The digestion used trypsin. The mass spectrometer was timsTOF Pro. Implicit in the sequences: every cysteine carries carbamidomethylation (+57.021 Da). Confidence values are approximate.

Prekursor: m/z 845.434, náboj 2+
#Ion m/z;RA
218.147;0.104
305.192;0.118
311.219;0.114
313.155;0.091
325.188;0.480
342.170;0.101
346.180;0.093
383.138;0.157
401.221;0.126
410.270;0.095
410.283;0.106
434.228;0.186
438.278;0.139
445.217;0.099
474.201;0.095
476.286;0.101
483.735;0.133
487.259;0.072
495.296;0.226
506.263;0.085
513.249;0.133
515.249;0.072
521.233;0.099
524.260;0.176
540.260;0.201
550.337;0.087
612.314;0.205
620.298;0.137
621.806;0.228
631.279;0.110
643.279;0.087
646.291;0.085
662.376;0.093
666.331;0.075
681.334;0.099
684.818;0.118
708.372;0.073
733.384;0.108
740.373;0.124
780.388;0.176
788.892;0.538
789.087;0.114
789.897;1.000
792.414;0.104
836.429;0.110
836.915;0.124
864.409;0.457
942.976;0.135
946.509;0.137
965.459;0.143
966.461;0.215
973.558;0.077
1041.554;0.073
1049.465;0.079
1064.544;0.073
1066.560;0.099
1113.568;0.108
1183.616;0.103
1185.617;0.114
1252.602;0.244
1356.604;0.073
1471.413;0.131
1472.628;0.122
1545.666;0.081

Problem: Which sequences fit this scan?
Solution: IPNLGMVTMLDAETGK (0.99)

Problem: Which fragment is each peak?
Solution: b3 at 325.19, TML internal at 346.18, a4 at 410.28, y4 at 434.23, b4 at 438.28, y5-H2O at 487.26, b5 at 495.30, PNLGM internal at 513.25, y10-NH3++ at 524.26, y6 at 620.30, b7-NH3 at 708.37, y7 at 733.38, y14++ at 740.37, y15-NH3++ at 780.39, y15++ at 788.89, parent-H2O++ at 836.43, parent-NH3++ at 836.92, y8 at 864.41, y9 at 965.46, y10 at 1064.54, b11 at 1185.62, y12 at 1252.60

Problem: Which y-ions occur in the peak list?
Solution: y4, y6, y7, y8, y9, y10, y12, y14 and y15.

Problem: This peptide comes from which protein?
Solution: VWFA domain-containing protein (SAMN05444388_10998, A0A1M5S2Z8), residues 215 to 230 (shared; other genes: 1).

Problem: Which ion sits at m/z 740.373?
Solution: Ion y14++ is the peak at m/z 740.373: the last 14 residues (NLGMVTMLDAETGK), charge 2+.